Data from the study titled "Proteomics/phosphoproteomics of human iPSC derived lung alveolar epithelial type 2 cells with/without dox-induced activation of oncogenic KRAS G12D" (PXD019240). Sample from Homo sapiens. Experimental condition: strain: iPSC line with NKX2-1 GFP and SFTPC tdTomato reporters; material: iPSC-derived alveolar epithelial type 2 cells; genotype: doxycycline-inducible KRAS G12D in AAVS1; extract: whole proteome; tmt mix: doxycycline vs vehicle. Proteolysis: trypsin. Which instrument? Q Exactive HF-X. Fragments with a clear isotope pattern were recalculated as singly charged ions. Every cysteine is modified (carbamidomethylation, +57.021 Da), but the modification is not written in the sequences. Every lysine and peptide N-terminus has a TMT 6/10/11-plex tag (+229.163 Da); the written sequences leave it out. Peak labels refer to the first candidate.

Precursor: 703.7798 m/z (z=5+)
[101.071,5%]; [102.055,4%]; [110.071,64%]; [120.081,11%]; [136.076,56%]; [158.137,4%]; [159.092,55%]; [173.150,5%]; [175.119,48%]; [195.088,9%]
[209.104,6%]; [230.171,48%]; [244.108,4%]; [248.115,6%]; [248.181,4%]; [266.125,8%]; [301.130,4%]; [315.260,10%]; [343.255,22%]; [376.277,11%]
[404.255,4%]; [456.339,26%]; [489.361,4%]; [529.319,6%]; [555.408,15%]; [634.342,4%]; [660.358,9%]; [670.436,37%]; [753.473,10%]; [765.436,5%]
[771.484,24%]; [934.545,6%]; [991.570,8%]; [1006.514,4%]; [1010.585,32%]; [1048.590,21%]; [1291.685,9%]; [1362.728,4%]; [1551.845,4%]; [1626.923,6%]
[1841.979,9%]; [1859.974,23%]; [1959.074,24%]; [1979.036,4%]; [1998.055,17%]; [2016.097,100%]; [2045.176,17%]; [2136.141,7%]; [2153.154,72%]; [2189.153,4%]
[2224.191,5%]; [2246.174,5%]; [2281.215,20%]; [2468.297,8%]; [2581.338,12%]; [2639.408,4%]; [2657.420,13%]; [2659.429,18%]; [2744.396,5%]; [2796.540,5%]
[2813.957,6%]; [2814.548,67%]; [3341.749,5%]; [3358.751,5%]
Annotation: y_1 = 175.119 | y_6 = 1010.585 | y_10 = 1626.923 | y_14 = 1959.074 | y_15 = 2016.097 | y_16 = 2153.154 | y_17 = 2224.191 | y_18 = 2281.215 | y_21 = 2581.338 | y_22 = 2744.396 | b_1 = 343.255 | b_2 = 456.339 | b_3 = 555.408 | b_4 = 670.436 | b_5 = 771.484 | b_6 = 934.545 | b_7 = 991.570 | b_8 = 1048.590 | b_10 = 1291.685 | b_11 = 1362.728 | y_16-NH3 = 2136.141 | b_5-H2O = 753.473 | a_1 = 315.260 | internal-HG = 195.088 | internal-AH = 209.104 | internal-GW = 244.108 | internal-GAH = 266.125 | internal-GGW = 301.130 | immonium H = 110.071 | immonium F = 120.081 | immonium Y = 136.076 | immonium W = 159.092 | cleaved tag = 230.171
Proposed peptides:
1) IIVDTYGGWGAHGGGAFSGKDYTKVDR (99%)
Precursor mass error: +0.4 ppm | Cleavages seen: 16 of 26 | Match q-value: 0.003 | Observed mass: 3513.863 Da